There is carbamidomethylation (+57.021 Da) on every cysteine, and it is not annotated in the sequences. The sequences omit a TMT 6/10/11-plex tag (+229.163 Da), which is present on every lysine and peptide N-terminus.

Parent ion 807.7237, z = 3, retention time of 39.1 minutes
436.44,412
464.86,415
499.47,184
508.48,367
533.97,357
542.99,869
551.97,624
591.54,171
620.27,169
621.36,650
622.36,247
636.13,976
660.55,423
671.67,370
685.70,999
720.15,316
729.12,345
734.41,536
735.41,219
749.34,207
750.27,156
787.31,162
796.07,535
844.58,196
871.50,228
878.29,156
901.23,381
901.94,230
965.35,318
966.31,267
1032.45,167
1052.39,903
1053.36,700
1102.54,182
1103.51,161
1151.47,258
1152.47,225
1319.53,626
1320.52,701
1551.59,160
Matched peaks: 620.27 is y5; 749.34 is y6; 878.29 is y7; 965.35 is y8; 1052.39 is y9; 1151.47 is y10; 1319.53 is y12; 660.55 is y12^2; 844.58 is y16^2; 621.36 is b3; 734.41 is b4; 871.50 is b5; 436.44 is b5^2; 464.86 is b6^2; 508.48 is b7^2; 1102.54 is b8; 551.97 is b8^2; 636.13 is b10^2; 685.70 is b11^2; 729.12 is b12^2; 901.94 is b15^2; 1032.45 is b17^2; 499.47 is b7-H2O^2; 622.36 is b3 isotope; 735.41 is b4 isotope; 1053.36 is y9 isotope; 1103.51 is b8 isotope; 1152.47 is y10 isotope
Putative IDs:
1. VYELHGSSPAVSSEECTPSR | 99%
Modified residues: only the fixed ones
Mass error: +0.5 ppm
Intensity explained: 71%
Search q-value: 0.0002
Source protein: Kinesin-like protein KIF14 (KIF14, Q15058)
Protein positions: 1625-1644
Observed mass: 2420.149 Da
Residues the ladder does not order: V1-E3, P9-A10, C16-T17, P18-R20

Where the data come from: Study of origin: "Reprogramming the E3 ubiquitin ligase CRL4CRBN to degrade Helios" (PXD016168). The analysed material came from Homo sapiens. Sample details: run type: fraction series; strain: Jurkat; material: cells; health: T-cell acute lymphoblastic leukemia cell line; time: 4 hours; tmt channels: vehicle (DMSO) x3, ALV1 1 µM, ALV2 1 µM; fraction: 5. Protein digestion was performed with trypsin. Acquisition details: instrument Orbitrap Fusion Lumos, fragmentation CID. Fragment tolerance: 0.5 m/z.